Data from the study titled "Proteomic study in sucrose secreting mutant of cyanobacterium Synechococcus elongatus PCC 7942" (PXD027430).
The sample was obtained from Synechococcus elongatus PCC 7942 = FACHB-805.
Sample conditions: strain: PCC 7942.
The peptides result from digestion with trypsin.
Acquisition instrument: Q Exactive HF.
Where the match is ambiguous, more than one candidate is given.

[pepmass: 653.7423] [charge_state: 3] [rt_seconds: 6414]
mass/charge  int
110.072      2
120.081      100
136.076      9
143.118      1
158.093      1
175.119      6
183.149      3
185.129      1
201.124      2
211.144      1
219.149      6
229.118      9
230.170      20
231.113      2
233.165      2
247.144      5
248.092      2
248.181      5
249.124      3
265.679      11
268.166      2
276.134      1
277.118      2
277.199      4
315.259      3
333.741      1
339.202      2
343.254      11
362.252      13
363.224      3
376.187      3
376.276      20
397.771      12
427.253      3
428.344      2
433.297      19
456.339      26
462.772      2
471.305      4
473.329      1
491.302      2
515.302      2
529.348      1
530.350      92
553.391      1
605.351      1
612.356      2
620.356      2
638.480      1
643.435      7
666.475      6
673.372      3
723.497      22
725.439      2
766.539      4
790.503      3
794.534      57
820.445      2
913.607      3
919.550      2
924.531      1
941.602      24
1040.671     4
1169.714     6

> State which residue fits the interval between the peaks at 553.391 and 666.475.
Here the gap is 113.084, a match for leucine or isoleucine (L/I) with its residue mass of 113.084.

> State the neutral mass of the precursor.
1958.205 Da, from (m/z − 1.00728) × 3.

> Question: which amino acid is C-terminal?
K, that is, lysine.

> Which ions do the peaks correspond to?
[(376.276, "y1+"), (433.297, "y2+"), (530.350, "y3+"), (265.679, "y3++"), (643.435, "y4+"), (790.503, "y5+"), (919.550, "y6+"), (343.254, "b1+"), (456.339, "b2+"), (553.391, "b3+"), (666.475, "b4+"), (723.497, "b5+"), (794.534, "b6+"), (941.602, "b7+"), (1040.671, "b8+"), (1169.714, "b9+"), (315.259, "a1+"), (428.344, "a2+"), (638.480, "a4+"), (766.539, "a6+"), (913.607, "a7+"), (183.149, "internal IP-CO"), (201.124, "internal VE-CO"), (211.144, "internal IP"), (219.149, "internal FV-CO"), (229.118, "internal VE"), (247.144, "internal FV"), (249.124, "internal EF-CO"), (268.166, "internal PIG"), (276.134, "internal GAF"), (277.118, "internal EF"), (339.202, "internal PIGA"), (376.187, "internal FVE"), (120.081, "immonium F"), (230.170, "cleaved tag")]

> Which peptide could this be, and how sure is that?
[+229.1629]-IIPIGAFVEFLPGK[+229.1629] [firm]

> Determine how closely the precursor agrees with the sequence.
We calculate m/z 653.7410, so the error is +2.0 ppm.

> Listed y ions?
y1, y2, y3, y4, y5 and y6.